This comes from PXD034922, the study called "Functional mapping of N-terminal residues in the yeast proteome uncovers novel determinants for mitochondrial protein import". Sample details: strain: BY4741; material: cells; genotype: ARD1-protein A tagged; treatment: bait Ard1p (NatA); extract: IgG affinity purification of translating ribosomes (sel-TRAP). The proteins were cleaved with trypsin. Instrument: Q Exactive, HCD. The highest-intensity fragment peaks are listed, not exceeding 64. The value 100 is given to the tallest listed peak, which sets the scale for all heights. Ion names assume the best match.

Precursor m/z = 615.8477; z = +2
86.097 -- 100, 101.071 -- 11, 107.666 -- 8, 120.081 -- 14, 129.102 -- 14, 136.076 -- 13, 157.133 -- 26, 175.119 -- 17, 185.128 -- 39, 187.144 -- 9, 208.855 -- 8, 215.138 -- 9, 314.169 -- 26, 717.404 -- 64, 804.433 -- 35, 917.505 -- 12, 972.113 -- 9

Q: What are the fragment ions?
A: y1 (175.119), y6 (717.404), y7 (804.433), y8 (917.505), b2 (185.128), b3 (314.169), a2 (157.133), imm L/I (86.097), imm F (120.081)

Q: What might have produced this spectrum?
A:
- LAELSPIFANR [99%]

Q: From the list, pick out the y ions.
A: y1, y6, y7 and y8.

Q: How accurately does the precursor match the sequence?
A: Since the calculated m/z is 615.8457, the error works out to +3.3 ppm.